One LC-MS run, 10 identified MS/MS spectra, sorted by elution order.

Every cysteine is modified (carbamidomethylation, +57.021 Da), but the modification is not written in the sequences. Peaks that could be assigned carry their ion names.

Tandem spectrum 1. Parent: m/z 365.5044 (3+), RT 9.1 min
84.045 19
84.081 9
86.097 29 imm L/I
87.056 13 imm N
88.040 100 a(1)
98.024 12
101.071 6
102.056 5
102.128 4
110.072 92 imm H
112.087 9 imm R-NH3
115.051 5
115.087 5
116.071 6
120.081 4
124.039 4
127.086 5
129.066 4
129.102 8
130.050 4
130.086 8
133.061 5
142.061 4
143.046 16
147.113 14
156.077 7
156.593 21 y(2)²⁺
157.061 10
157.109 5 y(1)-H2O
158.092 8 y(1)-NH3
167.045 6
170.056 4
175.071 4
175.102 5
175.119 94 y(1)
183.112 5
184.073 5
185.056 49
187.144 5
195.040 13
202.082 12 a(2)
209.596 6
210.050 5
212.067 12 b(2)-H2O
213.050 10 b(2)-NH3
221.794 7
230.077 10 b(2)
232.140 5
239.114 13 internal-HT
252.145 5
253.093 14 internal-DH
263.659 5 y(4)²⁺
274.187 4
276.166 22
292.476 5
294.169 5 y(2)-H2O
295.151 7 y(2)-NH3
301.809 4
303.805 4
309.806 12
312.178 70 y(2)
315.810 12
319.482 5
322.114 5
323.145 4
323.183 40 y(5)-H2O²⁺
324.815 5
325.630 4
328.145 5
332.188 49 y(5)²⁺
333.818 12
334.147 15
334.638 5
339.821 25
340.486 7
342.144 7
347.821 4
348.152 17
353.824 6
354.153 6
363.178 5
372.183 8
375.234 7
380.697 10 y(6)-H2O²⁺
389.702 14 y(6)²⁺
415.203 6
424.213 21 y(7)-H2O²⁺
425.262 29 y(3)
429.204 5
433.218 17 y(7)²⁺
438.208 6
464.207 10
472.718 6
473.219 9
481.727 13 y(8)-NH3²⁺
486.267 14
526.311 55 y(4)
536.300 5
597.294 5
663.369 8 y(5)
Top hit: DNSDHTIHR
ID confidence: 99%
Formula: C43H67N17O17
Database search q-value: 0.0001

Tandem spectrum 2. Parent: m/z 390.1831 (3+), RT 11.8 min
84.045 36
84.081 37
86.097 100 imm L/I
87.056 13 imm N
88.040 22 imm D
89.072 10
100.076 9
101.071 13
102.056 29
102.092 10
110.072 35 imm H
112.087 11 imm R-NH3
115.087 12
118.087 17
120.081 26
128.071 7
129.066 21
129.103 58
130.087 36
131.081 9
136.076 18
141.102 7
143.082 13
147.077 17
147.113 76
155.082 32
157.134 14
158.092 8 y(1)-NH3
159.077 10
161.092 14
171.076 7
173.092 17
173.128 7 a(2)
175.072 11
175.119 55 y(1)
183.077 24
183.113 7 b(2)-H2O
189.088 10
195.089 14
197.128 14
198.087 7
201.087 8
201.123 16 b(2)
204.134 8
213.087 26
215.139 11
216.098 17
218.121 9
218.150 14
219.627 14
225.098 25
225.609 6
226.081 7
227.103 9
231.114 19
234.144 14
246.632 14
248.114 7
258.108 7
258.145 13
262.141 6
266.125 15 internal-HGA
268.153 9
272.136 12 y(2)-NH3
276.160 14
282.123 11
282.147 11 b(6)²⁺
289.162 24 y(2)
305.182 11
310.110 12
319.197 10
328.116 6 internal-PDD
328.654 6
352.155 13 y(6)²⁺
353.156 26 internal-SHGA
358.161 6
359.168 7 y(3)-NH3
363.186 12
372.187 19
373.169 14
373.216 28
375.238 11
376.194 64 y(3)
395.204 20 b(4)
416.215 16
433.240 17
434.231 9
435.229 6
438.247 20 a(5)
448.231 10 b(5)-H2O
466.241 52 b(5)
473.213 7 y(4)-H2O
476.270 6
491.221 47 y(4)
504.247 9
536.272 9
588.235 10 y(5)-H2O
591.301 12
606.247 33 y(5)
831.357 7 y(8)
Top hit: LSHGAPDDSNR
ID confidence: 99%
Formula: C46H73N17O19
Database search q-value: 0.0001

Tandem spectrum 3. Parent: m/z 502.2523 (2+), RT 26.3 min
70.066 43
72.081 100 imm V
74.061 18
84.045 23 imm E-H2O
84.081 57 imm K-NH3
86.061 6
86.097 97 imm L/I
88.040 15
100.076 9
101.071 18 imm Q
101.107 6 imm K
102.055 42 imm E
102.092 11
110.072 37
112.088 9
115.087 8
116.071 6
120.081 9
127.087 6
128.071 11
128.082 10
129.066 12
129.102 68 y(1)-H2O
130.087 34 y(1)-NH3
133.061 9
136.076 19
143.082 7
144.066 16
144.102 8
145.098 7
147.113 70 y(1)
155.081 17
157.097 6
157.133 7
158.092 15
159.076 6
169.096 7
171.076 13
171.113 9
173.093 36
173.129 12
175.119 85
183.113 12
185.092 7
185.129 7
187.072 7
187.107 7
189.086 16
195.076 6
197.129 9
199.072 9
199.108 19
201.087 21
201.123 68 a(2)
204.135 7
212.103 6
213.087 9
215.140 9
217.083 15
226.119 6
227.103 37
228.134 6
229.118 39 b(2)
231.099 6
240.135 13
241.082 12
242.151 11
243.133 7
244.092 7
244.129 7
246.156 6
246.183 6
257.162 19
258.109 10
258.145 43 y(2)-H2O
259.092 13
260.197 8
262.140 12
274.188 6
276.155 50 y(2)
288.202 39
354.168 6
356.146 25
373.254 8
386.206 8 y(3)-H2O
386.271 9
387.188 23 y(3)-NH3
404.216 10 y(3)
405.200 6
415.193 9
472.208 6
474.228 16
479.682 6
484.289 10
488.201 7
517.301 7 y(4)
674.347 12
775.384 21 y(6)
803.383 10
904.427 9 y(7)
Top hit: VEEELQEK
ID confidence: 99%
Formula: C42H70N10O18
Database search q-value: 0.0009

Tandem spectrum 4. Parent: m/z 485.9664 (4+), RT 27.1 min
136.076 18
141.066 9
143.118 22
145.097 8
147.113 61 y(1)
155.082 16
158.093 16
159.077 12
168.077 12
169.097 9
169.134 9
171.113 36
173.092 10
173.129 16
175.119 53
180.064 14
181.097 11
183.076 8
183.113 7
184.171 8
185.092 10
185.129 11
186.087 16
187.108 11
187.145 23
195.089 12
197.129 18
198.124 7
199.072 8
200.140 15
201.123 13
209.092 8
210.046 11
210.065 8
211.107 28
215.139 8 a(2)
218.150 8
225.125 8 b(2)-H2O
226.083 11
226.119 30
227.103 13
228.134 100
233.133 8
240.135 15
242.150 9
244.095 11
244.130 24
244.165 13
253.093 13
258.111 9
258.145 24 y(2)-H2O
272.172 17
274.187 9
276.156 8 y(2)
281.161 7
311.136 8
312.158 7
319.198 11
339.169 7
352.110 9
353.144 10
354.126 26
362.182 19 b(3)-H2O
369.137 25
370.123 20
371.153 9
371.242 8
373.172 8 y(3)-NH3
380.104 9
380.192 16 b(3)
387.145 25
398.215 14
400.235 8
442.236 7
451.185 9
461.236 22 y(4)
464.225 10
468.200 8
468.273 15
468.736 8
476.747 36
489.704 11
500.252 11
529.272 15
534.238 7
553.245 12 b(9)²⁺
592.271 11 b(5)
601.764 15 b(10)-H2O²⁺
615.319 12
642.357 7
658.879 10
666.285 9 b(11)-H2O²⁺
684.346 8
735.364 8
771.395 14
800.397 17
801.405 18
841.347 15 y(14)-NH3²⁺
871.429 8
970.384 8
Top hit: ELHPDRNQDDEMANEK
ID confidence: 90%
Formula: C77H121N25O32S
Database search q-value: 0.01

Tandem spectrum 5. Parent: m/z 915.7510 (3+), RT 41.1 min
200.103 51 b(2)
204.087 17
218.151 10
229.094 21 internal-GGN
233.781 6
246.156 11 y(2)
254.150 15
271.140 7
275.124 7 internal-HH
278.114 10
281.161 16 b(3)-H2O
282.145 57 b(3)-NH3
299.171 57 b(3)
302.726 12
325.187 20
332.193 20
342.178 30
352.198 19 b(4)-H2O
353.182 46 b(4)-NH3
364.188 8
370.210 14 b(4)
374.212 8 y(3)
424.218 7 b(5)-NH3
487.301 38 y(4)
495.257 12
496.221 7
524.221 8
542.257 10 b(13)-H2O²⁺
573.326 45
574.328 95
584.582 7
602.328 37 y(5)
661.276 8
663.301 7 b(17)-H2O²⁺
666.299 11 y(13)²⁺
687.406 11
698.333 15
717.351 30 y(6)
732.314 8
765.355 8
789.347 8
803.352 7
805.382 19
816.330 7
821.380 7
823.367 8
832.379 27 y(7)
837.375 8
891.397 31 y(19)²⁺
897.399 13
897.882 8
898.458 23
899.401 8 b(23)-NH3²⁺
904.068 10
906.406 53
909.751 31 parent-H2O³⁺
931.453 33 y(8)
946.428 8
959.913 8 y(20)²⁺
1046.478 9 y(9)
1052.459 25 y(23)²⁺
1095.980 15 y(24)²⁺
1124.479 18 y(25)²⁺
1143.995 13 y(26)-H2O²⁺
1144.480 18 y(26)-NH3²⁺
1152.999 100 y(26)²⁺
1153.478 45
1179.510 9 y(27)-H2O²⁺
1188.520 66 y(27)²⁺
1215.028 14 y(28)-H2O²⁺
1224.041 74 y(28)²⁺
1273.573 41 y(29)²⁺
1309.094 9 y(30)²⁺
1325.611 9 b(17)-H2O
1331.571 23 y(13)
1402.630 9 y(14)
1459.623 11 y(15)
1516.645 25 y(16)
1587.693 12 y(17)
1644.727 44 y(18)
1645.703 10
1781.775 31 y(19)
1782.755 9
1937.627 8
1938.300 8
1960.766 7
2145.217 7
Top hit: QAVAAGGSGGAHHGAGGAGGGNDVDDDLQAR
ID confidence: 99%
Formula: C108H169N41O44
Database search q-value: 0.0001

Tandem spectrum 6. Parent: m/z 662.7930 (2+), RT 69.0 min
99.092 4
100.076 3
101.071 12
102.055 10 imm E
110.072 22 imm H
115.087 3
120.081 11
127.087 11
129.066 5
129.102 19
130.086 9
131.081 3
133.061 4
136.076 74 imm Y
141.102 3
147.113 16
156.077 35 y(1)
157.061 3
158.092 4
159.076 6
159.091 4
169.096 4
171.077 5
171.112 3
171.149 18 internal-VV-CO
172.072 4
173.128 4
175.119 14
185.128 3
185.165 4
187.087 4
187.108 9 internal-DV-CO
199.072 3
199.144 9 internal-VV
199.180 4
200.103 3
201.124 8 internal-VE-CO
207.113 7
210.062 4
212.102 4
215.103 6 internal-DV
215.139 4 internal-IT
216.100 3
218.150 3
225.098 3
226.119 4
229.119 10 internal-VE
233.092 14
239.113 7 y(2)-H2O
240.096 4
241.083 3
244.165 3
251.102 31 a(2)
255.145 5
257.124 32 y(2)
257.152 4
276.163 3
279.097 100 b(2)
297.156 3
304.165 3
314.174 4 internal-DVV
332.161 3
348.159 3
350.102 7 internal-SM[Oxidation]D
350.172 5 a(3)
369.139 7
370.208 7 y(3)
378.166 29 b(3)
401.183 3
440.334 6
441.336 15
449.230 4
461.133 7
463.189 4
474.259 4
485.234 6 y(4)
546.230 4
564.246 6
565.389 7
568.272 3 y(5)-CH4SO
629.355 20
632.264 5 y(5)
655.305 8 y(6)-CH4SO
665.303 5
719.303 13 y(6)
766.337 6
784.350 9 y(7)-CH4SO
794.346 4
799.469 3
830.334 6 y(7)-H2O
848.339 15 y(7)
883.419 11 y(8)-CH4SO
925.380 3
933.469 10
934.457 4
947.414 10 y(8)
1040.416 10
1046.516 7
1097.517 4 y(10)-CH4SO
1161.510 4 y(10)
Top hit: YDVVESM[Oxidation]DITH
ID confidence: 99%
Formula: C56H85N13O22S
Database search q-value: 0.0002

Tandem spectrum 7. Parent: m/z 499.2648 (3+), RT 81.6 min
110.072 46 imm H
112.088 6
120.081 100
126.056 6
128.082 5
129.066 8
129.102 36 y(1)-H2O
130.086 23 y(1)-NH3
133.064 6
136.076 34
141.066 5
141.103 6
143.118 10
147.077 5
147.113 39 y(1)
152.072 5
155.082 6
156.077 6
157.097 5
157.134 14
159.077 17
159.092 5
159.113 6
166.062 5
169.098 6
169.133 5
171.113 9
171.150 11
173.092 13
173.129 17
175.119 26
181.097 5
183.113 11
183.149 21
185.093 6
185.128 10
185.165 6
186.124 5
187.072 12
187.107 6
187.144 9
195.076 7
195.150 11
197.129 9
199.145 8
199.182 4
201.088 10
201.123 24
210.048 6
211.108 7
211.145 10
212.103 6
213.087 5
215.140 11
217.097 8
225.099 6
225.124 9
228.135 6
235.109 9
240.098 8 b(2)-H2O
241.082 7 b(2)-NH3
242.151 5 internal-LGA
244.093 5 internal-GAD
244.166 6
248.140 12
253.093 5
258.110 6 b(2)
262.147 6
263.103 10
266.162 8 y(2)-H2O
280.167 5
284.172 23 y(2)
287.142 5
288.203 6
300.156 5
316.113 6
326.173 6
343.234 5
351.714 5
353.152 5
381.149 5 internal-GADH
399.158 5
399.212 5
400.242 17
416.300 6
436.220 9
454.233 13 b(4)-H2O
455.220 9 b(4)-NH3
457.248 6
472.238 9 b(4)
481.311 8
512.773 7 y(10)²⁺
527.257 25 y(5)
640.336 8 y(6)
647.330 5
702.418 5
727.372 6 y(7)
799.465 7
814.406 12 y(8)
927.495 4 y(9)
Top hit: QEITPLSSLGADHK
ID confidence: 99%
Formula: C64H106N18O23
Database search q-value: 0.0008

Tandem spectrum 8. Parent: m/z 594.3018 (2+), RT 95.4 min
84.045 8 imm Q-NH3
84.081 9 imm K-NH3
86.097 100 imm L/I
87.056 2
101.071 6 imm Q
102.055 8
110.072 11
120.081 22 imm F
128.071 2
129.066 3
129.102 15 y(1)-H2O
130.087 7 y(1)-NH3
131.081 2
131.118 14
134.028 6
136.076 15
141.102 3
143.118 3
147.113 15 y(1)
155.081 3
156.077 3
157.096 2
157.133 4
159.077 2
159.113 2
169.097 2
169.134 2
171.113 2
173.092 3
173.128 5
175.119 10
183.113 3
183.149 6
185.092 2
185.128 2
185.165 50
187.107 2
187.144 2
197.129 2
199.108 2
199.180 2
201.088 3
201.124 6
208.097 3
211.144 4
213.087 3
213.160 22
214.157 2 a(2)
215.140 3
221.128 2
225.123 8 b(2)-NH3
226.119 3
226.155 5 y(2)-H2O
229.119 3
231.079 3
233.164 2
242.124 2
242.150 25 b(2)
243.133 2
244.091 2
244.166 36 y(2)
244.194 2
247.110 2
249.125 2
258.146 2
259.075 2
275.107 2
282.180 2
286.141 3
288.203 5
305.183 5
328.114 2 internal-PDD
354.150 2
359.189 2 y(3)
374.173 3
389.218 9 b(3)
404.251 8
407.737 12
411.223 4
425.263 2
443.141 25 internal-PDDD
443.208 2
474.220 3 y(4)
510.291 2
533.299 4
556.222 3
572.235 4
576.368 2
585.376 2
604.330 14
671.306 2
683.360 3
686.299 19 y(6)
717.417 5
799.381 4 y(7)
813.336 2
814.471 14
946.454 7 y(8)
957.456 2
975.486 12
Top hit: IQFLPDDDPK
ID confidence: 99%
Formula: C54H82N12O18
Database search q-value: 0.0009

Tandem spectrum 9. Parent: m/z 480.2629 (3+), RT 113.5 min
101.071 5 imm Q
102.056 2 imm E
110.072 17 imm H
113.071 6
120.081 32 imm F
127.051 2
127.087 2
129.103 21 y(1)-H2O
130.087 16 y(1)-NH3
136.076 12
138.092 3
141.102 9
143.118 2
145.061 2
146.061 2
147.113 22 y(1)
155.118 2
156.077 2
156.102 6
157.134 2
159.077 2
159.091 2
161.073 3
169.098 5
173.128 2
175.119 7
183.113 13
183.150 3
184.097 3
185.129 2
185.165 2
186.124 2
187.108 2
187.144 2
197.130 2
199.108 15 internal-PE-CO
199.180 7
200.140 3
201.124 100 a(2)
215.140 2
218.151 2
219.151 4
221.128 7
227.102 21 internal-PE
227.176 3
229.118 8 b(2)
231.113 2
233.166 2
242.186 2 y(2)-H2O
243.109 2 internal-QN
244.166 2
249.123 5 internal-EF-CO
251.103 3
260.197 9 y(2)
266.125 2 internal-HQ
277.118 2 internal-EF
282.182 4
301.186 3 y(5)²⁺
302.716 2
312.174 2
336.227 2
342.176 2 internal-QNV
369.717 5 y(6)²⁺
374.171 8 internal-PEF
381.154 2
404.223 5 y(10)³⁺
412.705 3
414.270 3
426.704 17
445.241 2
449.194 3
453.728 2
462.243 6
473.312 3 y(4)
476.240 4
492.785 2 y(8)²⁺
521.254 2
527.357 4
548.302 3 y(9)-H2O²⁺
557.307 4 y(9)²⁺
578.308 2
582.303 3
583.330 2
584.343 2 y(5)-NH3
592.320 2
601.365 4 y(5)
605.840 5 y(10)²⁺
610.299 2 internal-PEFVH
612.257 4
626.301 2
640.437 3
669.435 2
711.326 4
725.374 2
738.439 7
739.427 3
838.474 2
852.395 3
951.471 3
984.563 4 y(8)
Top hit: DLPEFVHQNVLK
ID confidence: 99%
Formula: C66H103N17O19
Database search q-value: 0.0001

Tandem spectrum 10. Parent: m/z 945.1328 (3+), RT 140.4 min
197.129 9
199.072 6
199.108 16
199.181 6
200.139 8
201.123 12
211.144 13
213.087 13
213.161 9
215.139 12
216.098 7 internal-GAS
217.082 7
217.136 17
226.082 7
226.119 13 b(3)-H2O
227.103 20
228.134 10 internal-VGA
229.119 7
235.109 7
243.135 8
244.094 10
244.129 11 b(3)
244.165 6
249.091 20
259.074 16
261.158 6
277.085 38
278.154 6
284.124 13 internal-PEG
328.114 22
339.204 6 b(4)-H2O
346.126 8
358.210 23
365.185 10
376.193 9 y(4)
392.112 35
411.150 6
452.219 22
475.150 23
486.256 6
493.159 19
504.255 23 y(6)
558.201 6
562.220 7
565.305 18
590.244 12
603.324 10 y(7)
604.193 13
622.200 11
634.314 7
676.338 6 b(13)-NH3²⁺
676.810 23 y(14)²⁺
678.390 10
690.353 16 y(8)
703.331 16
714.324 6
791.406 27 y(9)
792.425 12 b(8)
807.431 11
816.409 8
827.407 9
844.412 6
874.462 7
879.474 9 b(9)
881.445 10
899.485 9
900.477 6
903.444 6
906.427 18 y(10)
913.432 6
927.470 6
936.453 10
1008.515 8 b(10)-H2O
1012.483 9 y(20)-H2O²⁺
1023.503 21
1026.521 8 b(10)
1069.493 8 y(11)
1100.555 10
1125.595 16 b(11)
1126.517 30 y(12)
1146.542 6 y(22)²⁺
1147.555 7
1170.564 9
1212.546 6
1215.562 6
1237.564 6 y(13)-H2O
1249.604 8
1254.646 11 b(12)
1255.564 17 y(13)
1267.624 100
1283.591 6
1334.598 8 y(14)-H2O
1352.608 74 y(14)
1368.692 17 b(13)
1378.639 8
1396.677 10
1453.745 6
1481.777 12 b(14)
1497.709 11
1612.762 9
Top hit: AATLANIHSFVENLPEGYDTSVGASGGR
ID confidence: 99%
Formula: C122H189N35O43
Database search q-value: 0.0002
Probably mixed in: M[Oxidation]EDTEPFSEELLSSMK [z=2] - b(2) 277.085, y(2) 278.154, y(3) 365.185, b(3) 392.112, y(4) 452.219, b(4) 493.159, y(5) 565.305, b(5) 622.200, y(6) 678.390, y(7) 807.431, y(9) 1023.503, y(10) 1170.564, y(11) 1267.624, y(12) 1396.677, y(13) 1497.709

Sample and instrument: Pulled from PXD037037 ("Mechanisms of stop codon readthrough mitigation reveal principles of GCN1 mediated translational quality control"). The study's record names Caenorhabditis elegans and Homo sapiens. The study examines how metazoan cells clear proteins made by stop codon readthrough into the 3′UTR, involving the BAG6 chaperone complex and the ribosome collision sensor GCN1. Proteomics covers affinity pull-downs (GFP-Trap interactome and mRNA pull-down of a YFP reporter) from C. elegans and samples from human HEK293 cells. Peptides were generated by digestion with trypsin. Instrument: Q Exactive HF, HCD.